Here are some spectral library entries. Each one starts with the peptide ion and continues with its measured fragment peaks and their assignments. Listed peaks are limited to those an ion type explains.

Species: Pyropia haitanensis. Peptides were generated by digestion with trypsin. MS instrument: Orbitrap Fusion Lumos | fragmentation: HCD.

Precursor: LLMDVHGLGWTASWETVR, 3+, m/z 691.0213
159.092: 27.7 [immonium W]
173.092: 14.7 [int. TA]
175.120: 44.3 [y1]
199.181: 78.8 [a2]
201.124: 19.1 [int. TV]
227.174: 30.3 [b2]
375.235: 16.1 [y3]
466.236: 15.6 [y8-H2O++]
504.280: 47.8 [y4]
750.366: 20.9 [y13++]
777.397: 100.0 [y6]
848.426: 83.5 [y7]
879.475: 21.6 [b8]
949.487: 63.3 [y8]
1192.565: 35.2 [y10]
1362.696: 53.9 [y12]
Confidence in the match: 0.99

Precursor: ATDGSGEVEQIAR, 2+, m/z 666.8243
145.096: 28.2 [a2]
155.080: 12.9 [b2-H2O]
173.090: 19.2 [b2]
175.120: 17.6 [y1]
246.157: 17.1 [y2]
616.345: 48.1 [y5]
715.417: 53.9 [y6]
844.451: 26.4 [y7]
901.480: 100.0 [y8]
988.501: 45.0 [y9]
1045.536: 53.7 [y10]
1160.559: 62.9 [y11]
Confidence in the match: 0.99

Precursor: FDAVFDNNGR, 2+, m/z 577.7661
120.080: 45.6 [immonium F]
159.076: 20.2 [int. DA-CO]
175.118: 6.2 [y1]
187.070: 7.7 [int. DA]
235.108: 16.1 [a2]
263.103: 62.7 [b2]
334.141: 56.4 [b3]
460.227: 23.2 [y4]
575.257: 23.6 [y5]
722.321: 100.0 [y6]
821.388: 35.0 [y7]
892.428: 34.0 [y8]
1007.456: 17.3 [y9]
Confidence in the match: 0.99